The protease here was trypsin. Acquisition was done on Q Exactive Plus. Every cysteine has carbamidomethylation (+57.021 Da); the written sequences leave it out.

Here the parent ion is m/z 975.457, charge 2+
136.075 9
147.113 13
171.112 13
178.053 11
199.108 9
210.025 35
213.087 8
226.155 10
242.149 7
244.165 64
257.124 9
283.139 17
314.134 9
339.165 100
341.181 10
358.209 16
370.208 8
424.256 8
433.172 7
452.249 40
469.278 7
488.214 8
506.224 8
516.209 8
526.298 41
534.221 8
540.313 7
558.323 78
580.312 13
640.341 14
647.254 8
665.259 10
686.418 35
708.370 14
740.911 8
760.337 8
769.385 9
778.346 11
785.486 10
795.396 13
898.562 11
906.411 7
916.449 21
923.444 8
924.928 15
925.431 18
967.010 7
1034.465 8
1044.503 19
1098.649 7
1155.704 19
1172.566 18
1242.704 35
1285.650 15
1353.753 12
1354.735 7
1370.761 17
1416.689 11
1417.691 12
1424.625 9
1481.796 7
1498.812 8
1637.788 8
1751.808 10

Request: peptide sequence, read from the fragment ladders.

Taking the precursor at m/z 975.457 with its charge of 2+, we get a neutral mass of 1948.899 Da.

y series from the C-terminal end, starting value H2O + H+ (19.018):
y1 147.113: +128.095 = K
y2 244.165: +97.052 = P
y3 358.209: +114.044 = N
y5 526.298: +168.089 = possibly A + P
y6 640.341: +114.043 = N
y7 769.385: +129.044 = E
y8 916.449: +147.064 = F
y9 1044.503: +128.054 = Q
y10 1172.566: +128.063 = Q
y11 1285.650: +113.084 = L/I
y12 1416.689: +131.039 = M
y 1751.808: +335.119 = residues not identified by this step
Last y ion to MH+: 198.10 = possibly P + T

The b-ion series, read from the N-terminus, with a start of 1.007 (one proton):
b2 199.108: +198.101 = possibly P + T
b3 314.134: +115.026 = tentatively D
b5 534.221: +220.087 = possibly G + Y
b6 665.259: +131.038 = M
b7 778.346: +113.087 = L/I
b8 906.411: +128.065 = Q
b9 1034.465: +128.054 = Q
b 1424.625: +390.160 = residues not identified by this step

Sequence with mass gaps: <gap 198.101><gap 115.026><gap 220.087>MLQQFEN<gap 168.089>NPK. Read L as L or I.

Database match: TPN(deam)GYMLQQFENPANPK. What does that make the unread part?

198.101 Da is TP, whose residues add up to 198.100.
115.026 Da is N(deam), whose residues add up to 115.027.
220.087 Da is GY, whose residues add up to 220.085.
168.089 Da is PA, whose residues add up to 168.090.
Its calculated mass is 1948.899 Da, and the precursor gives 1948.899.

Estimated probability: 99%
Identified fragments:
* 136.08 = Y immonium
* 147.11 = y1
* 171.11 = a2
* 199.11 = b2
* 226.16 = y2-H2O
* 244.17 = y2
* 283.14 = NPA internal
* 314.13 = b3
* 341.18 = y3-NH3
* 358.21 = y3
* 370.21 = LQQ internal
* 433.17 = PN(deam)GY internal
* 488.21 = FENP internal
* 506.22 = a5
* 516.21 = b5-H2O
* 526.30 = y5
* 534.22 = b5
* 640.34 = y6
* 647.25 = b6-H2O
* 665.26 = b6
* 760.34 = b7-H2O
* 769.39 = y7
* 778.35 = b7
* 906.41 = b8
* 916.45 = y8
* 924.93 = y16 2+
* 925.43 = y16 2+ 13C
* 1034.47 = b9
* 1044.50 = y9
* 1172.57 = y10
* 1285.65 = y11
* 1416.69 = y12
* 1417.69 = y12 13C
* 1424.63 = b12
* 1751.81 = y15